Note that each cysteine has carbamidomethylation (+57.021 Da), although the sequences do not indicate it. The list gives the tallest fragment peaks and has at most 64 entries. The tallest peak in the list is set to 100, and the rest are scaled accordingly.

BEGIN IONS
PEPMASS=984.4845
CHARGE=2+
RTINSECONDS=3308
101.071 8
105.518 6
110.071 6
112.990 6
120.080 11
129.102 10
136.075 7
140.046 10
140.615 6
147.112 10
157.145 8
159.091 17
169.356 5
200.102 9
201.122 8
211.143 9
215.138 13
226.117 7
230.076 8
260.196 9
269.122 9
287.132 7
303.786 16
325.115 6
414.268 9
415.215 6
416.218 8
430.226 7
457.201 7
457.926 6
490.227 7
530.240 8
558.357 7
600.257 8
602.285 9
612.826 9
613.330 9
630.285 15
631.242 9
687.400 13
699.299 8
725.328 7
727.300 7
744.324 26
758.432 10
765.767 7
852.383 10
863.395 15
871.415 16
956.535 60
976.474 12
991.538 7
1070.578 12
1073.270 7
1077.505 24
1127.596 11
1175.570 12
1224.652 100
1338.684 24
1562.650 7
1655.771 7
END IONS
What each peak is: 147.112 = y1; 260.196 = y2; 558.357 = y5; 687.400 = y6; 758.432 = y7; 956.535 = y9; 1070.578 = y10; 1127.596 = y11; 1224.652 = y12; 612.826 = y12 2+; 1338.684 = y13; 215.138 = b2; 630.285 = b6; 744.324 = b7; 129.102 = y1-H2O; 727.300 = b7-NH3; 602.285 = a6; 230.076 = internal-DGG; 269.122 = internal-NPG; 159.091 = imm W; 613.330 = y12 2+ 13C
Candidates, best first: {"ITDGGWNPGNPTAEANLLK": "90%"}
Modified residues: none
Elemental formula: C86H134N24O29
Monoisotopic mass: 1966.9749 Da
Mass error: -10.4 ppm
Explained intensity: 53%
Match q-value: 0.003
Protein match: Sushi, von Willebrand factor type A, EGF and pentraxin domain-containing protein 1-like (LOC116291852, A0A6P8HQJ9)
Cleavage: one end was not made by the enzyme
Residues whose order the peaks leave open: I1-T2, D3-W6, P11-T12, A15-L17

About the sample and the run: The biological source of the sample is Actinia fragacea. Sample conditions: extract: SDT buffer protein extract, trypsin digest. Peptides were generated by digestion with trypsin. Setup: Q Exactive HF, HCD.